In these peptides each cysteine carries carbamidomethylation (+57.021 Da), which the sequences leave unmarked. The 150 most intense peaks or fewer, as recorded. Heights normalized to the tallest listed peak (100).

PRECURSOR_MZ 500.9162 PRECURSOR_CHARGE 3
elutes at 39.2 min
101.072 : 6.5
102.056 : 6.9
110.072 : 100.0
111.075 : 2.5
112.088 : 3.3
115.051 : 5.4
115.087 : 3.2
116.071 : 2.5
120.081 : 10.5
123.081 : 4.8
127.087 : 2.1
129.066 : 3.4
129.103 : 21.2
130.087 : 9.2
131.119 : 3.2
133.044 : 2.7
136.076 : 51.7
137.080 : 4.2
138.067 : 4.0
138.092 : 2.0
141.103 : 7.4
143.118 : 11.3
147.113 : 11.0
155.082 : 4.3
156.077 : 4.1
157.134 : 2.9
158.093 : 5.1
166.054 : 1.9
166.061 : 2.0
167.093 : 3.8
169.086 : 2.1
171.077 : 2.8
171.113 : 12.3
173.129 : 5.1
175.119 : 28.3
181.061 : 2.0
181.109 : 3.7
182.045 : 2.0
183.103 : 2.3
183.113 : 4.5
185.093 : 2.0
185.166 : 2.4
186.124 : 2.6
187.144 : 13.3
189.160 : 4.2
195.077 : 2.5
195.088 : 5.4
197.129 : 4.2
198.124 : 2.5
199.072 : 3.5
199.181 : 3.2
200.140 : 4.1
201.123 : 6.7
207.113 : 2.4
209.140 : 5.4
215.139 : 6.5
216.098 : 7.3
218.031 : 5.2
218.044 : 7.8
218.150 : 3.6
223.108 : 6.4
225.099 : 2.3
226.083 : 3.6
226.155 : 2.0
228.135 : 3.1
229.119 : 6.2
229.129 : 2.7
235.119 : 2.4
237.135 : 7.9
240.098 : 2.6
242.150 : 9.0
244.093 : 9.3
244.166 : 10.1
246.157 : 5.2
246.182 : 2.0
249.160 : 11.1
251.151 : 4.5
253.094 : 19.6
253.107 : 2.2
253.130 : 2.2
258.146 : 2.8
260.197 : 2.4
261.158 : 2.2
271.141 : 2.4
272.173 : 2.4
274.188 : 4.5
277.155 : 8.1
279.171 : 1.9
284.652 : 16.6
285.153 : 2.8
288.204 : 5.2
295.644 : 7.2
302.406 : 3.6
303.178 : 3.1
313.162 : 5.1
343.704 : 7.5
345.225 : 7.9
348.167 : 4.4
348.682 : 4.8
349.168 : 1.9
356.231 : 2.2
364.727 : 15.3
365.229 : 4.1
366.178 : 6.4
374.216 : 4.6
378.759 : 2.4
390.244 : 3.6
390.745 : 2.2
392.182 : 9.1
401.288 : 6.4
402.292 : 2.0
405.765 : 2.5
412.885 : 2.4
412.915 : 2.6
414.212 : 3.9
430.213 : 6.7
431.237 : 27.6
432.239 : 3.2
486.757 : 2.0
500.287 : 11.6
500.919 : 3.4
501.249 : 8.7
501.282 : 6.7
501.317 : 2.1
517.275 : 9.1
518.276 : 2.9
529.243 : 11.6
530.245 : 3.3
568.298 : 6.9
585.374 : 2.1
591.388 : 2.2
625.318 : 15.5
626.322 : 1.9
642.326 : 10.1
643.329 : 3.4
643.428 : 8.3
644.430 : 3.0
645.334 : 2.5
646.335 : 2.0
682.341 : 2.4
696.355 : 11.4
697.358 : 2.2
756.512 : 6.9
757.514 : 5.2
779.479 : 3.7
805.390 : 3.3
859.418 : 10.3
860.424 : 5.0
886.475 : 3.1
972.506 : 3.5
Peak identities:
imm(H): 110.072
imm(Y): 136.076
y1: 175.119
y5: 431.237
b2: 253.094
y6^2: 284.652
y7: 625.318
b4: 529.243
y8: 696.355
LY-28 internal: 249.160
y9: 859.418
b5: 642.326
DLY internal: 392.182
a4: 501.249
LY internal: 277.155
y6: 568.298
DL-28 internal: 201.123
y9^2: 430.213
AG-28 internal: 101.072
b3: 366.178
DL internal: 229.119
GH internal: 195.088
y2: 246.157
y1-17: 158.093
y7^2: 313.162
y9 M+1: 860.424
y8^2: 348.682
y4: 374.216
b3-18: 348.167
imm(Y) M+1: 137.080
y5-17: 414.212
GH-28 internal: 167.093
y10: 972.506
AG internal: 129.066
b5 M+1: 643.329
prec^3: 500.919
b4 M+1: 530.245
b6: 805.390
imm(R-17): 112.088
y5 M+1: 432.239
y3: 303.178
y6^2 M+1: 285.153
y2-17: 229.129
imm(H) M+1: 111.075
y13^2: 682.341
a2: 225.099
y8 M+1: 697.358
y10^2: 486.757
y7 M+1: 626.322
b3-18 M+1: 349.168
Proposed sequence: HDLYIYAGHGAGAR
ID confidence: 99%
Lower-ranked matches: none close
Modifications: none
Chemical formula: C67H97N21O19
Bond coverage: 13 of 13
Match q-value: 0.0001
Source protein: Separin (ESPL1, Q14674)
Position in protein: 1995-2008
Organism: Homo sapiens
Residues whose order the peaks leave open: none

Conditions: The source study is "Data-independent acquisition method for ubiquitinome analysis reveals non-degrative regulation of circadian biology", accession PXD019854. Taxonomy: Homo sapiens. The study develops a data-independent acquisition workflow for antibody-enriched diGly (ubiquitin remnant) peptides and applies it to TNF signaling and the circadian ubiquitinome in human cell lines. Recorded for this sample: strain: U2OS; material: cells; treatment: MG132 (proteasome inhibitor); dose: 10 µM; time: 4 h; medium: DMEM with 10% fetal bovine serum; extract: diGly (K-ε-GG) antibody enrichment; fraction: pool P1. The peptides come from proteins digested with trypsin. How were the spectra acquired? On Q Exactive, using HCD.